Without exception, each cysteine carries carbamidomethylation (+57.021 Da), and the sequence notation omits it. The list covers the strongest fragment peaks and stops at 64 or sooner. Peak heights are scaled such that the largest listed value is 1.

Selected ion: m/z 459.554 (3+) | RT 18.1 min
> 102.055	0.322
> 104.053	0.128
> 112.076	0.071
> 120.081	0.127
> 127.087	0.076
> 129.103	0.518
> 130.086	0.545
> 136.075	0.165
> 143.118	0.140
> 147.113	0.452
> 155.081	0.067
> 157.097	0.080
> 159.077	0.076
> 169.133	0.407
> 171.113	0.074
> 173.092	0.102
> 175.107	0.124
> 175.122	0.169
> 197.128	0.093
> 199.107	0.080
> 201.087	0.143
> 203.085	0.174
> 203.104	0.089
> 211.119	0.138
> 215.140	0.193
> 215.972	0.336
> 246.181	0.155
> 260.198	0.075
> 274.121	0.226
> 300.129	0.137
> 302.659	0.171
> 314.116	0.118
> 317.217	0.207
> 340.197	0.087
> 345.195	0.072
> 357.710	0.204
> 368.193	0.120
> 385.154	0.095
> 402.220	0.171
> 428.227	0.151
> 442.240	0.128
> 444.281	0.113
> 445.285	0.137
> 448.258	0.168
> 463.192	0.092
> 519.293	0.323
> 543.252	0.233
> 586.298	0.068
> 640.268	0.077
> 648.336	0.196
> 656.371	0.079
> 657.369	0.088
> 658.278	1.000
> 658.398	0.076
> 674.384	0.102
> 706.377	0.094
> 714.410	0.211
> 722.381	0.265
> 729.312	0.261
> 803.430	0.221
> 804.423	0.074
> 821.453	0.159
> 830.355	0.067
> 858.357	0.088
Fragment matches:
  147.113 y1
  246.181 y2
  317.217 y3
  448.258 y4
  519.293 y5
  648.336 y6
  428.227 b4
  543.252 b5
  658.278 b6
  729.312 b7
  858.357 b8
  129.103 y1-H2O
  130.086 y1-NH3
  211.119 b2-NH3
  640.268 b6-H2O
  274.121 int(AMA)
  102.055 Imm-E
  104.053 Imm-M
Interpretation: ARAEDDAEAMAVK 0.99
Modified residues: none
Monoisotopic mass: 1375.6402 Da
Intensity explained: 46%
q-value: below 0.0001
Protein: Ubiquitin carboxyl-terminal hydrolase (A0A068Y7V6)
Location: 386-398
Species: Echinococcus multilocularis
Observed mass: 1375.640 Da
Stretches of unproven order: A1-E4

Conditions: The biological material was derived from Echinococcus multilocularis. Protein cleavage by trypsin. Fragmentation type: HCD.